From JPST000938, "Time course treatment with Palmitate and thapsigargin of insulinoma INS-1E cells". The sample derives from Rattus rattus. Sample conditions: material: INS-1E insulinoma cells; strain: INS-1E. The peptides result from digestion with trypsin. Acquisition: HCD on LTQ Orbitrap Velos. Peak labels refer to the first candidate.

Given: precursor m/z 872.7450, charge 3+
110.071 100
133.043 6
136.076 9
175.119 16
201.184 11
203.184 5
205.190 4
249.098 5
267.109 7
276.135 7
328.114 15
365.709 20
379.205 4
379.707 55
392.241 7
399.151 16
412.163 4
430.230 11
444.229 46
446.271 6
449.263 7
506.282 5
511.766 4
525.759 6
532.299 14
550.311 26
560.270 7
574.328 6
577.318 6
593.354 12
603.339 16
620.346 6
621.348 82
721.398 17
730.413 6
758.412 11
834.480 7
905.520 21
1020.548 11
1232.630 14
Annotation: Imm-H = 110.071 | Imm-C(cam) = 133.043 | Imm-Y = 136.076 | y1 = 175.119 | int(HE-H2O) = 249.098 | int(HE) = 267.109 | int(FQ) = 276.135 | int(PDD) = 328.114 | b5++ = 379.707 | b1 = 392.241 | int(PDDA) = 399.151 | b6++ = 444.229 | y4 = 446.271 | b2 = 449.263 | b7++ = 525.759 | b3-H2O = 532.299 | b3 = 550.311 | b8-H2O++ = 560.270 | y5 = 574.328 | a4 = 593.354 | b4-H2O = 603.339 | b4 = 621.348 | y6 = 721.398 | a5 = 730.413 | b5 = 758.412 | y7 = 834.480 | y8 = 905.520 | y9 = 1020.548 | y11 = 1232.630
ID: (+304.21)-SGTAHEYSSC(+57.02)PDDAIFQSLAR
Reliability: 0.99
Other candidates: -
PTMs: an iTRAQ 8-plex tag on the N-terminus and carbamidomethylation on C10
Elemental formula: C104[13C]7H170N31[15N]O39S
Calculated monoisotopic mass: 2615.2229 Da
Explained intensity: 87%
Backbone bonds with an ion: 15 of 20
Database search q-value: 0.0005
Neutral mass: 2615.213 Da
Stretches of unproven order: S8-C10, P11-D12, S18-A20